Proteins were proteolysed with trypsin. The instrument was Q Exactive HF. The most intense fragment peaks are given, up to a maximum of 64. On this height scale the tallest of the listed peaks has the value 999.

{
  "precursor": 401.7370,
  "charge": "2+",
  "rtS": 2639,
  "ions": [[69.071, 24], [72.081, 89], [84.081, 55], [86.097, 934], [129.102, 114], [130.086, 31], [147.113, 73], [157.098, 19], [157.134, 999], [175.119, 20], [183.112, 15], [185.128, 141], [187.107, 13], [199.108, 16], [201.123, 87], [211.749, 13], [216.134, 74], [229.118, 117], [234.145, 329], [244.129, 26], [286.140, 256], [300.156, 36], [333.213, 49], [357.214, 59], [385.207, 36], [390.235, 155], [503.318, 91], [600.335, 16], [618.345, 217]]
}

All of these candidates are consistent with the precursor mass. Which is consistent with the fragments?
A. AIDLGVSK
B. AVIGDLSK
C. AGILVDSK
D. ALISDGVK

Candidate A, AIDLGVSK.

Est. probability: 99%
Assignments:
157.134  a2
86.097  imm. L/I
234.145  y2
286.140  int DLG
618.345  y6
390.235  y4
185.128  b2
229.118  int ID
129.102  y1-H2O
503.318  y5
72.081  imm. V
201.123  int ID-CO
216.134  y2-H2O
147.113  y1
357.214  y7-H2O^2
84.081  imm. K-NH3
333.213  y3
385.207  int DLGV
300.156  b3
130.086  y1-NH3
244.129  int GVS
157.098  int GV
600.335  y6-H2O
187.107  y4-NH3^2